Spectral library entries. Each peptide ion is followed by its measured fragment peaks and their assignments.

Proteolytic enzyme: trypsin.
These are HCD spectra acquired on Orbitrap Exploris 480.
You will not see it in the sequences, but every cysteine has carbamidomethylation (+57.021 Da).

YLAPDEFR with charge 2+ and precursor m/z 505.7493
101.071	10	?
102.055	22	imm(E)
104.053	9	?
129.066	11	?
129.102	67	?
130.086	18	?
136.076	77	imm(Y)
147.113	35	?
173.128	23	?
175.119	10	y1
185.165	89	?
196.144	13	?
197.128	44	?
201.123	26	?
213.159	27	?
214.155	15	?
215.139	57	?
218.150	19	?
225.123	19	?
226.119	10	?
229.118	26	?
243.133	29	?
244.130	16	?
249.159	65	a2
258.146	10	?
276.680	12	?
277.153	38	b2
281.670	16	?
312.197	18	?
319.197	30	?
322.186	9	y2
332.158	24	y5++
342.202	14	?
354.166	13	?
372.177	13	?
413.168	10	internal-APDE
418.266	15	?
451.229	15	y3
467.251	18	?
468.246	11	?
500.275	27	?
515.279	9	?
522.762	13	?
533.293	39	?
541.280	17	?
563.319	12	?
566.260	9	y4
581.326	23	?
643.826	12	?
648.319	100	?
649.332	13	?
652.371	12	?
663.309	56	y5
719.355	37	?
721.386	15	?
734.344	65	y6
739.401	10	?
761.402	21	?
820.404	62	?
847.440	10	?
848.434	40	?
919.478	25	?
933.488	36	?
1044.521	10	?
Certainty: 99%